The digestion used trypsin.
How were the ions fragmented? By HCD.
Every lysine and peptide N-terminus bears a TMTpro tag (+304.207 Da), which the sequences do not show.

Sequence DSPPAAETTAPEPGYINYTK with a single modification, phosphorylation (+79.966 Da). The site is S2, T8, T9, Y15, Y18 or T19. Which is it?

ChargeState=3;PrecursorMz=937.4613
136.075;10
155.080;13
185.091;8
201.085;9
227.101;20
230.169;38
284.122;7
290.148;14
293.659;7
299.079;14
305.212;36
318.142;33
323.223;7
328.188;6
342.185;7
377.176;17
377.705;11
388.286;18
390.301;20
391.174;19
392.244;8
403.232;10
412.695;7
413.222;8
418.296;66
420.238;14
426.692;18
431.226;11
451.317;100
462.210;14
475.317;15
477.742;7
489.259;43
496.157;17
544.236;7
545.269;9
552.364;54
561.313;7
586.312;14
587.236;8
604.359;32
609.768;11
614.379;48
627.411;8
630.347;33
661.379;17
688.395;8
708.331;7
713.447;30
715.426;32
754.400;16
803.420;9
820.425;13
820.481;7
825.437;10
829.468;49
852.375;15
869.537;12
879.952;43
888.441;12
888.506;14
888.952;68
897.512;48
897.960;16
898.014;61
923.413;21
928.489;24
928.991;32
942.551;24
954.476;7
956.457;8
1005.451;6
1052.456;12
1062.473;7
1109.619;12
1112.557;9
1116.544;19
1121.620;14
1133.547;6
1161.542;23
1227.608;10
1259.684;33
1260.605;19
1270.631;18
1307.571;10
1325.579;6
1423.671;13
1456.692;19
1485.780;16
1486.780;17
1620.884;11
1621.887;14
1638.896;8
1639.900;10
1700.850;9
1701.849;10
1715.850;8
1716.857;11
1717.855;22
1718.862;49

The modification is placed on S2, which gives DS[Phospho]PPAAETTAPEPGYINYTK. The assignment to S2 agrees with b5+ at 852.375, y13++ at 879.952 and b6+ at 923.413, while the assignment to T8 does not. Evidence: b5+ at 852.375, y13++ at 879.952 and b6+ at 923.413. Fits S2. Does not fit T9. S2, not Y15, is consistent with y8++ at 630.347, y13++ at 879.952 and y8+ at 1259.684.

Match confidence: near certain
Peak identities: immonium Y at 136.075; int. EPG at 284.122; intact tag at 305.212; int. PGY at 318.142; a1+ at 392.244; b1+ at 420.238; int. PGYI at 431.226; y1+ at 451.317; b2-H3PO4+ at 489.259; int. PEPGY at 544.236; int. PGYIN at 545.269; y2+ at 552.364; b3-H3PO4+ at 586.312; b2+ at 587.236; y8++ at 630.347; int. PGYINY at 708.331; y3+ at 715.426; b5-H3PO4+ at 754.400; y12-H2O++ at 820.425; b6-H3PO4+ at 825.437; y4+ at 829.468; b5+ at 852.375; y13++ at 879.952; b6+ at 923.413; y5+ at 942.551; b7-H3PO4+ at 954.476; b7+ at 1052.456; b10-H3PO4+ at 1227.608; y8+ at 1259.684; b10-H2O+ at 1307.571; b10+ at 1325.579; y10+ at 1485.780; y10+ M+1 at 1486.780